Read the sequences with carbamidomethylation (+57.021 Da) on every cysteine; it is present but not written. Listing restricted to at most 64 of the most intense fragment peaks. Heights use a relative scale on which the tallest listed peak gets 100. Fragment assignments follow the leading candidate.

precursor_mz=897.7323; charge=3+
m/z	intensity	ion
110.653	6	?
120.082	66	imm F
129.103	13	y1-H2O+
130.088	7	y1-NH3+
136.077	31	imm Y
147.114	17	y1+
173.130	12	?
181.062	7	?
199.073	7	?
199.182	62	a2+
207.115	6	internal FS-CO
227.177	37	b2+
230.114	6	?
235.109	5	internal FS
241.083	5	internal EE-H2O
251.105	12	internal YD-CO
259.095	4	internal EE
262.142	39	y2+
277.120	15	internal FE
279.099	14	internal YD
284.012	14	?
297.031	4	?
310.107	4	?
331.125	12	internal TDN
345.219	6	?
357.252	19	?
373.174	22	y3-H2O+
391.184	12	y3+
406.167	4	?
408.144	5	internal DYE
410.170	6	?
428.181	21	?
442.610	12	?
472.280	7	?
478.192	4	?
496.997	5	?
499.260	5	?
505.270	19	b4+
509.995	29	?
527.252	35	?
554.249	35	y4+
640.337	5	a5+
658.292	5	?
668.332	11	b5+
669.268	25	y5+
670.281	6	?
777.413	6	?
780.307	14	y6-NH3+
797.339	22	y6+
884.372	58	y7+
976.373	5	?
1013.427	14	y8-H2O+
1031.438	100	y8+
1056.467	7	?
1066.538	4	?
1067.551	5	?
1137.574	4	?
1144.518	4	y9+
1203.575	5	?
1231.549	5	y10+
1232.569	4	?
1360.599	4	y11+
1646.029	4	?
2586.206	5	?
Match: IIYDYGTDNFEESIFSQDYEDK (very high, 99%)
PTMs: none; Calculated monoisotopic mass: 2690.1548 Da; Precursor error: +7.5 ppm; Explained intensity: 72%; Protein: Mimecan (OGN, P20774); Residues: 29-50; Protein's organism: Homo sapiens; Observed mass: 2690.175 Da; Residues the ladder does not order: Y3-D4, G6-E11

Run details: Derived from Homo sapiens. The digestion used trypsin. The fragmentation method was HCD.